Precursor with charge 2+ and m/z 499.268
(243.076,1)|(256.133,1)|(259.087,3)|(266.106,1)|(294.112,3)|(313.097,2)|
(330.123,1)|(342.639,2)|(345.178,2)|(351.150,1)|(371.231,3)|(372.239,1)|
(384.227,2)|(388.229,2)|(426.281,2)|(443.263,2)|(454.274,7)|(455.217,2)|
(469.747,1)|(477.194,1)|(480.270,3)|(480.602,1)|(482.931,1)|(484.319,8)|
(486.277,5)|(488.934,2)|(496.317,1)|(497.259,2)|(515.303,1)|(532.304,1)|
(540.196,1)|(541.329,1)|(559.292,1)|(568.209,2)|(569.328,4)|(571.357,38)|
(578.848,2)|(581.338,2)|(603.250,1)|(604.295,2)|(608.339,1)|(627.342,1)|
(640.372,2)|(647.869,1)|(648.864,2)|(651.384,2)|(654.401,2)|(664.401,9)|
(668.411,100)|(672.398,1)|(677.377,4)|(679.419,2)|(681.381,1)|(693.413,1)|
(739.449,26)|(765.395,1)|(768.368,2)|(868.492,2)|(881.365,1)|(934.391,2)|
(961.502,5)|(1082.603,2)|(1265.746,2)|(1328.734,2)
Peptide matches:
1. EEAPSLRPV	99%
Formula: C43H72N12O15
Calculated monoisotopic mass: 996.5240 Da
Matched intensity: 60%
Fragment ions: 484.319 (y4+), 571.357 (y5+), 651.384 (y6-NH3+), 668.411 (y6+), 739.449 (y7+), 765.395 (b7-H2O+), 868.492 (y8+)

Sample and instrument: Species of origin: Sus scrofa domesticus. Sample details: material: wound fluid from dressing; time: 24 hours post infection (day 1); extract: endogenous peptides (30 kDa filtrate). Cleavage enzyme: trypsin. What were the spectra measured on? timsTOF HT.